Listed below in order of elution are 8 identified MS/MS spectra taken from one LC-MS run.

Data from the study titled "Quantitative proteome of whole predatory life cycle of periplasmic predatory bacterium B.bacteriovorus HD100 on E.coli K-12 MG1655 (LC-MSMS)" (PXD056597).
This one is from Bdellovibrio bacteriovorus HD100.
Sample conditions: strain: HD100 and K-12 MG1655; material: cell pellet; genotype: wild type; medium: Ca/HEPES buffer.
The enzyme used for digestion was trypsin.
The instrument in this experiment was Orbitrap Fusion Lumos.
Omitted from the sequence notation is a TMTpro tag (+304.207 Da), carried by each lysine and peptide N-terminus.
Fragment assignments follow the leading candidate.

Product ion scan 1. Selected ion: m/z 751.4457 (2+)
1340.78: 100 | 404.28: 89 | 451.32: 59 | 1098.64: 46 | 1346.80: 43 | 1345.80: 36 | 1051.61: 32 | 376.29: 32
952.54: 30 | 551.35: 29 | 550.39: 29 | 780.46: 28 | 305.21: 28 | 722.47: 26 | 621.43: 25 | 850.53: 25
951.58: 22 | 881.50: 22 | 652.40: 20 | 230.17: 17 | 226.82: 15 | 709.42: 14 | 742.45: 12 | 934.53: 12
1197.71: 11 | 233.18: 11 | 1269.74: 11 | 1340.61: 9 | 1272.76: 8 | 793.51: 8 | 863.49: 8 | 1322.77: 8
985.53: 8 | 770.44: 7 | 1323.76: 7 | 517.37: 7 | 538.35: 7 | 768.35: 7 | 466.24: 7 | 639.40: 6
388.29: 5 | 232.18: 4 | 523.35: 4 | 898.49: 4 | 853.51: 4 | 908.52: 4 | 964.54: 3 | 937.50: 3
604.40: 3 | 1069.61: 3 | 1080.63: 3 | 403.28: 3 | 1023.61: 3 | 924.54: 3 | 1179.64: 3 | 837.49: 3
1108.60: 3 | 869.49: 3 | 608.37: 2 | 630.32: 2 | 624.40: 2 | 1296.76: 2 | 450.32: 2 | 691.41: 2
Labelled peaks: {"y1 +K": 451.32, "y2 +S": 538.35, "y3 +T": 639.40, "y4 +M": 770.44, "y5 +Q": 898.49, "y6 +S": 985.53, "b1 +V": 404.28, "b2 +L": 517.37, "b3 +S": 604.40, "b5 +QM": 863.49, "b6 +T": 964.54, "a1": 376.29, "cleaved tag": 305.21}
Leading candidate: VLSQMTSK
Confidence in the match: secure
Formula: C53[13C]14H118N12[15N]4O19S
Calculated monoisotopic mass: 1500.8831 Da
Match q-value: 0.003
Species: Bdellovibrio bacteriovorus
Likely interfering peptide: VFTGATAVK [z=2] - y2 550.39, b2 551.35, y3 621.43, b3 652.40, b4 709.42, y4 722.47, b5 780.46, y5 793.51, y6 850.53, b6 881.50, y7 951.58, b7 952.54, b8 1051.61, y8 1098.64

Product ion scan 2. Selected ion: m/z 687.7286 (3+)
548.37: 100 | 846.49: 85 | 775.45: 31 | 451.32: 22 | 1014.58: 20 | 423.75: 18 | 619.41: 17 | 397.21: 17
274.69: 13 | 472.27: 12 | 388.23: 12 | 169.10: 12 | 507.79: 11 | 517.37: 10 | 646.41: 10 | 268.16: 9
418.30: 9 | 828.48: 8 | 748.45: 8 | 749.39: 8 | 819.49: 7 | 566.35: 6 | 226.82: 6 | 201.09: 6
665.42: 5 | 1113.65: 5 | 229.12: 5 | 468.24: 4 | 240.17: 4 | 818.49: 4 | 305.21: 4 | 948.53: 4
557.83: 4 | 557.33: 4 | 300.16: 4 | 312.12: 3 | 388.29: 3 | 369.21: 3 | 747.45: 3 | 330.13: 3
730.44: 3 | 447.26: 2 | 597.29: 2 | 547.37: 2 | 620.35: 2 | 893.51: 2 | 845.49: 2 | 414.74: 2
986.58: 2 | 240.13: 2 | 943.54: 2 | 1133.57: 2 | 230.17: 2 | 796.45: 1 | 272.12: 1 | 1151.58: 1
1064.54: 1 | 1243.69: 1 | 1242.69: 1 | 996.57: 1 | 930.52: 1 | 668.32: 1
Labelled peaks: {"y1 +K": 451.32, "y2 +P": 548.37, "y2²⁺": 274.69, "y3 +A": 619.41, "y4 +E": 748.45, "y5 +A": 819.49, "y6 +E": 948.53, "b1 +L": 418.30, "b2 +V": 517.37, "b3 +E": 646.41, "b4 +E": 775.45, "b5 +A": 846.49, "b6 +P": 943.54, "b7 +A": 1014.58, "b8 +V": 1113.65, "b9 +E": 1242.69, "y4-H2O": 730.44, "y6-H2O": 930.52, "b5-H2O": 828.48, "b7-H2O": 996.57, "a4": 747.45, "a5": 818.49, "a7": 986.58, "internal-AP": 169.10, "internal-EA": 201.09, "internal-VE": 229.12, "internal-APA": 240.13, "internal-PAV": 268.16, "internal-AEA": 272.12, "internal-AVE": 300.16, "internal-EEA-H2O": 312.12, "internal-EEA": 330.13, "internal-PAVE": 397.21, "internal-PAVEA": 468.24, "internal-PAVEAE": 597.29, "cleaved tag": 305.21, "b9 iso1": 1243.69}
Leading candidate: LVEEAPAVEAEAPK
Confidence in the match: secure
Formula: C80[13C]14H155N17[15N]4O29
Calculated monoisotopic mass: 2060.1651 Da
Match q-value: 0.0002
Species: Bdellovibrio bacteriovorus

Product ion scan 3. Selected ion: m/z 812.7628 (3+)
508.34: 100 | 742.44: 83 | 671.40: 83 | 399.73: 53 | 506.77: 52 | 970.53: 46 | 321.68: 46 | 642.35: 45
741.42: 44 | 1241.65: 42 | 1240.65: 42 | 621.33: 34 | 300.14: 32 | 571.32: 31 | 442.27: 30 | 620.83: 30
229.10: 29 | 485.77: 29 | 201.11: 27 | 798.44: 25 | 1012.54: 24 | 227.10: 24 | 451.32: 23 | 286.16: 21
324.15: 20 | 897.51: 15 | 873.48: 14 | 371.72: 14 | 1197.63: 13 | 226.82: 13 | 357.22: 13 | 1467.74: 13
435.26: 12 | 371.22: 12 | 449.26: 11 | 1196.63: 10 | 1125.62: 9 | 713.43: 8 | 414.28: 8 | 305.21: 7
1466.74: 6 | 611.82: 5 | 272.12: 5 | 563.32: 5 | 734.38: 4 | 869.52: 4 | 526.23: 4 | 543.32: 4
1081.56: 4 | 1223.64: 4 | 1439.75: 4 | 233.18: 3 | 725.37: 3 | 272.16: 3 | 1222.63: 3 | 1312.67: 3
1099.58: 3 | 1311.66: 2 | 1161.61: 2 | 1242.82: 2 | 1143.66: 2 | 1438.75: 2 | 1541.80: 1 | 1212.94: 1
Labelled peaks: {"y1 +K": 451.32, "y2 +G": 508.34, "y3 +Y": 671.40, "y4 +A": 742.44, "y5 +M": 873.48, "y6 +P": 970.53, "y6²⁺": 485.77, "y7 +E": 1099.58, "y8 +P": 1196.63, "y9 +D": 1311.66, "b1 +H": 442.27, "b2 +E": 571.32, "b2²⁺": 286.16, "b3 +A": 642.35, "b3²⁺": 321.68, "b4 +V": 741.42, "b4²⁺": 371.22, "b5 +G": 798.44, "b5²⁺": 399.73, "b6 +V": 897.51, "b6²⁺": 449.26, "b7 +D": 1012.54, "b7²⁺": 506.77, "b8 +L": 1125.62, "b8²⁺": 563.32, "b9 +D": 1240.65, "b9²⁺": 620.83, "b11 +PE": 1466.74, "y7-H2O": 1081.56, "b9-H2O": 1222.63, "b9-H2O²⁺": 611.82, "a1": 414.28, "a2": 543.32, "a4": 713.43, "a6": 869.52, "a11": 1438.75, "internal-PM-CO": 201.11, "internal-PE": 227.10, "internal-PM": 229.10, "internal-GVD": 272.12, "internal-PMA": 300.14, "internal-PEP": 324.15, "internal-PEPMA": 526.23, "cleaved tag": 305.21, "b9²⁺ iso1": 621.33, "y8 iso1": 1197.63, "b9-H2O iso1": 1223.64, "b9 iso1": 1241.65, "y9 iso1": 1312.67}
Leading candidate: HEAVGVDLDPEPMAYGK
Confidence in the match: secure
Formula: C96[13C]14H172N22[15N]4O33S
Calculated monoisotopic mass: 2435.2652 Da
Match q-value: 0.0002
Species: Bdellovibrio bacteriovorus

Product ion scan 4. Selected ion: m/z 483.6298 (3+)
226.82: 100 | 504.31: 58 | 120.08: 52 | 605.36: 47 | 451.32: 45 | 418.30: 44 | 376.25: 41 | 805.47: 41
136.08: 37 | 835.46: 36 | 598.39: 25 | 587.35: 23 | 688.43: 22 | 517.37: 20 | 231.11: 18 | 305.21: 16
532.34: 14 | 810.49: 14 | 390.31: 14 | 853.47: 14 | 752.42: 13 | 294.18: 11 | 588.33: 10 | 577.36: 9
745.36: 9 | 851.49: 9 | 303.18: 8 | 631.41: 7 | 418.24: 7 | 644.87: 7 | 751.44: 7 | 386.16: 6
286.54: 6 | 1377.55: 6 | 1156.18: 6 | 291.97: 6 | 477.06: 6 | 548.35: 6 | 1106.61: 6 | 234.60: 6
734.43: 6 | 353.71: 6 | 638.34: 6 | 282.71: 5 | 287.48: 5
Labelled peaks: {"y1 +K": 451.32, "y2 +F": 598.39, "b1 +I": 418.30, "b2 +V": 517.37, "b3 +N": 631.41, "b4 +G": 688.43, "b5 +Y": 851.49, "a1": 390.31, "Imm-F": 120.08, "Imm-Y": 136.08, "cleaved tag": 305.21}
Leading candidate: IVNGYFK
Confidence in the match: secure
Formula: C57[13C]14H111N11[15N]4O16
Calculated monoisotopic mass: 1447.8684 Da
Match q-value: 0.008
Species: Bdellovibrio bacteriovorus

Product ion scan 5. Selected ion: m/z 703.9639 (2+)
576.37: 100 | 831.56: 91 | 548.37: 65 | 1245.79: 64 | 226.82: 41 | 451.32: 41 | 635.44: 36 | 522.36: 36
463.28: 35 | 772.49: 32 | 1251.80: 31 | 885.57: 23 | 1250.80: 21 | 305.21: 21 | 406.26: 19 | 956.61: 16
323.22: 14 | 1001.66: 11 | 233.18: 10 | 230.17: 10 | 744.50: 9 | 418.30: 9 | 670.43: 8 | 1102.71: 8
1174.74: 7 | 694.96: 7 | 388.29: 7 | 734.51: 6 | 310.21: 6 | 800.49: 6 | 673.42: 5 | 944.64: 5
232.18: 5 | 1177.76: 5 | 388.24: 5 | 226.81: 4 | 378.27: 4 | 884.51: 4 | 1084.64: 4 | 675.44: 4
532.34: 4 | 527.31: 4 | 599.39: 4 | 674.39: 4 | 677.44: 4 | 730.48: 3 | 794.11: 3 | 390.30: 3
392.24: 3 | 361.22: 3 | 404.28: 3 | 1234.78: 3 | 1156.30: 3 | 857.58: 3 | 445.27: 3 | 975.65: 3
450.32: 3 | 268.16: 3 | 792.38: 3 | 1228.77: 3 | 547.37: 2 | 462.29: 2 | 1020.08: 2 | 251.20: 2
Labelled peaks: {"y1 +K": 451.32, "y2 +A": 522.36, "y3 +L": 635.44, "y4 +V": 734.51, "y5 +P": 831.56, "y6 +L": 944.64, "y7 +G": 1001.66, "b1 +T": 406.26, "b2 +G": 463.28, "b3 +L": 576.37, "b4 +P": 673.42, "b5 +V": 772.49, "b6 +L": 885.57, "b7 +A": 956.61, "b2-H2O": 445.27, "a1": 378.27, "a3": 548.37, "a5": 744.50, "a6": 857.58, "p-H2O²⁺": 694.96, "internal-GLP": 268.16, "internal-LPV": 310.21, "cleaved tag": 305.21}
Leading candidate: TGLPVLAK
Confidence in the match: secure
Formula: C53[13C]14H117N11[15N]4O16
Calculated monoisotopic mass: 1405.9154 Da
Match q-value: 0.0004
Species: Bdellovibrio bacteriovorus

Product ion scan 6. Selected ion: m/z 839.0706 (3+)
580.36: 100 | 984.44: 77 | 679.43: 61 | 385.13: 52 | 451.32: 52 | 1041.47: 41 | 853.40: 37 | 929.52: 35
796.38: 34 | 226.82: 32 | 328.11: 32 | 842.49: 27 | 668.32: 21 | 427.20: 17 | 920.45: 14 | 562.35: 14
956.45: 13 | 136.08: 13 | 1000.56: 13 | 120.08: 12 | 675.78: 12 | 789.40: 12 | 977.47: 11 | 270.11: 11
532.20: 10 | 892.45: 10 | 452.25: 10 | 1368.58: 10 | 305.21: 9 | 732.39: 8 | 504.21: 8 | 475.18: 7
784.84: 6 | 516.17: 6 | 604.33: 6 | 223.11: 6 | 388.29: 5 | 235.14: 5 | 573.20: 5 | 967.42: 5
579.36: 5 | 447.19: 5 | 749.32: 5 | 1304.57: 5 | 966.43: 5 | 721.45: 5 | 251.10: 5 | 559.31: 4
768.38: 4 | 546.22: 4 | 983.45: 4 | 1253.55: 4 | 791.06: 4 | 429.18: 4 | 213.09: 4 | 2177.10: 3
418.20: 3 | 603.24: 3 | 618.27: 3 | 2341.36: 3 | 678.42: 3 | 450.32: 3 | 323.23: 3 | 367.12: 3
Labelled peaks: {"y1 +K": 451.32, "y2 +E": 580.36, "y3 +V": 679.43, "y4 +Y": 842.49, "y5 +S": 929.52, "y6 +A": 1000.56, "b1 +M[+15.9949]": 452.25, "b3 +SE": 668.32, "b4 +Q": 796.38, "b5 +G": 853.40, "b6 +M": 984.44, "b7 +G": 1041.47, "b9 +PD": 1253.55, "b10 +D": 1368.58, "y2-H2O": 562.35, "b3-CH4SO": 604.33, "b4-CH4SO": 732.39, "b5-CH4SO": 789.40, "b6-CH4SO": 920.45, "b6-H2O": 966.43, "b6-NH3": 967.42, "b7-CH4SO": 977.47, "b10-CH4SO": 1304.57, "a4": 768.38, "a6": 956.45, "internal-PD": 213.09, "internal-SY-CO": 223.11, "internal-SY": 251.10, "internal-GPD": 270.11, "internal-PDD": 328.11, "internal-GPDD": 385.13, "internal-PDDF": 475.18, "internal-PDDFA": 546.22, "Imm-F": 120.08, "Imm-Y": 136.08, "cleaved tag": 305.21}
Leading candidate: M[+15.9949]SEQGMGPDDFASYVEK
Confidence in the match: secure
Formula: C96[13C]14H169N21[15N]4O37S2
Calculated monoisotopic mass: 2514.1904 Da
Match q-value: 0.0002
Species: Bdellovibrio bacteriovorus

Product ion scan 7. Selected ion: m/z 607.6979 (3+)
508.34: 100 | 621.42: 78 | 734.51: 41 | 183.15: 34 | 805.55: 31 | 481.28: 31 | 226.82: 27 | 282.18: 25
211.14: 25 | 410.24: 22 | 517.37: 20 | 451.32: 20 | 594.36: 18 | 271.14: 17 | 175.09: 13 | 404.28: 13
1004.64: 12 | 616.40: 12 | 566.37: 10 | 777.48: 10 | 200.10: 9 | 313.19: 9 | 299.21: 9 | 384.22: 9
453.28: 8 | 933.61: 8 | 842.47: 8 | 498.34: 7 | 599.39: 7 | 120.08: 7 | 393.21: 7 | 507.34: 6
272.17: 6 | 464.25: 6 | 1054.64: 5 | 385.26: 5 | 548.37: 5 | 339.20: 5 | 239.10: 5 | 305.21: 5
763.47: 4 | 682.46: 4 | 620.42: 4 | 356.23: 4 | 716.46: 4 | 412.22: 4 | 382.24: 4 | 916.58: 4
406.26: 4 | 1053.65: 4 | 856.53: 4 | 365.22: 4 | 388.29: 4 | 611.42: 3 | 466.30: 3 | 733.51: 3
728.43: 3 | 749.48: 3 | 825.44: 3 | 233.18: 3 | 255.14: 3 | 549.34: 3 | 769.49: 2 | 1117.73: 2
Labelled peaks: {"y2 +PR": 272.17, "y3 +I": 385.26, "y4 +I": 498.34, "y5 +I": 611.42, "y6 +A": 682.46, "y7 +S": 769.49, "y8 +S": 856.53, "b1 +T": 406.26, "b3 +PL": 616.40, "b4 +F": 763.47, "y2-NH3": 255.14, "Imm-F": 120.08, "cleaved tag": 305.21}
Leading candidate: TPLFTTSSAIIIPR
Confidence in the match: probable
Formula: C78[13C]7H142N18[15N]2O23
Calculated monoisotopic mass: 1820.0732 Da
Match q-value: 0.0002
Species: Bdellovibrio bacteriovorus

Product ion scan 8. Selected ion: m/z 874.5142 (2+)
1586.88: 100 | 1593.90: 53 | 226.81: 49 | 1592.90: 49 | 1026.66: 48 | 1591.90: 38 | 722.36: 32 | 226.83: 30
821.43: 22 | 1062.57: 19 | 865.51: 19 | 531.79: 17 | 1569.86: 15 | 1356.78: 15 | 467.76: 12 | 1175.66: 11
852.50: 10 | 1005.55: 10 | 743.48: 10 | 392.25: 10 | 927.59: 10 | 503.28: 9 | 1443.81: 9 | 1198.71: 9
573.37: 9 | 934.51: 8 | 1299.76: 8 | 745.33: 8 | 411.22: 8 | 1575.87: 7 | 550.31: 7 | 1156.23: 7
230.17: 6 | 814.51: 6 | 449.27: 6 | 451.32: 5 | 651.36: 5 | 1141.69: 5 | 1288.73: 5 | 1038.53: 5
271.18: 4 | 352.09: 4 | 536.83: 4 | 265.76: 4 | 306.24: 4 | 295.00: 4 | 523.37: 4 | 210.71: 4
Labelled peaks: {"y5": 573.37, "y7 +GI": 743.48, "y8 +A": 814.51, "y9 +L": 927.59, "y10 +V": 1026.66, "y11 +D": 1141.69, "y12 +G": 1198.71, "y13 +T": 1299.76, "y14 +G": 1356.78, "b1 +S": 392.25, "b2 +G": 449.27, "b3 +T": 550.31, "b5 +GD": 722.36, "b6 +V": 821.43, "b7 +L": 934.51, "b8 +A": 1005.55, "b9 +G": 1062.57, "b10 +I": 1175.66, "b11 +I": 1288.73, "y2-NH3": 271.18, "p-H2O²⁺": 865.51}
Leading candidate: SGTGDVLAGIITALR
Confidence in the match: probable
Other contenders: SGTGDVLAGILTALR (outside chance)
I/L variants: identical fragment masses.
Formula: C70[13C]7H135N19[15N]2O24
Calculated monoisotopic mass: 1747.0164 Da
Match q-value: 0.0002
Species: Bdellovibrio bacteriovorus